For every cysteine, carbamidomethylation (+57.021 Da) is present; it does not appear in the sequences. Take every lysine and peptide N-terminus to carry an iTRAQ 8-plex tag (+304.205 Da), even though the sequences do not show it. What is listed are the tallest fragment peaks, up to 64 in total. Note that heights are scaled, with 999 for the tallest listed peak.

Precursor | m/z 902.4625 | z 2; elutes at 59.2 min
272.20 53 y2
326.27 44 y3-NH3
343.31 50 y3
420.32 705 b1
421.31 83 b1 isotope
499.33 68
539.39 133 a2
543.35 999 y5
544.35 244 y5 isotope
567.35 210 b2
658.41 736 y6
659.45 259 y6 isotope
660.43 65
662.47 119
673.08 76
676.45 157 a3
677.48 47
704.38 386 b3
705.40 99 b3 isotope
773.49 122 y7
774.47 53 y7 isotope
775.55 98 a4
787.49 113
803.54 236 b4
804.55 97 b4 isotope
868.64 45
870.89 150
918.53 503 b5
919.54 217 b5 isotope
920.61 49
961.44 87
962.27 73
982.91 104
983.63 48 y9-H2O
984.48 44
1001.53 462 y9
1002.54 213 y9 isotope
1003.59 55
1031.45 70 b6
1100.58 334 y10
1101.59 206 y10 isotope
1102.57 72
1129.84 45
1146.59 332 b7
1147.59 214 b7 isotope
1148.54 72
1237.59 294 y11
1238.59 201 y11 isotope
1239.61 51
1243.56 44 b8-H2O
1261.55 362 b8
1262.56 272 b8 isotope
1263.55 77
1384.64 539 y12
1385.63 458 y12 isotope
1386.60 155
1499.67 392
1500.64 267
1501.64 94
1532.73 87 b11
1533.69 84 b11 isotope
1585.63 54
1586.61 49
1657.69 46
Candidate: DFHVDLDDTVAPR (firm)
Formula: C72[13C]7H122N21[15N]O26 | Intensity explained: 80% | Protein match: DNA topoisomerase 2-alpha (Top2a, P41516) | Neutral mass: 1802.910 Da

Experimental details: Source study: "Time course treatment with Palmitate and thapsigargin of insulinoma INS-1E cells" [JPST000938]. The sample material stems from Rattus rattus. Sample details: material: INS-1E insulinoma cells; strain: INS-1E. The peptides come from proteins digested with trypsin. Spectra were acquired by CID fragmentation; the instrument was LTQ Orbitrap Velos. Fragments were measured at unit resolution, so match them within 0.5 m/z.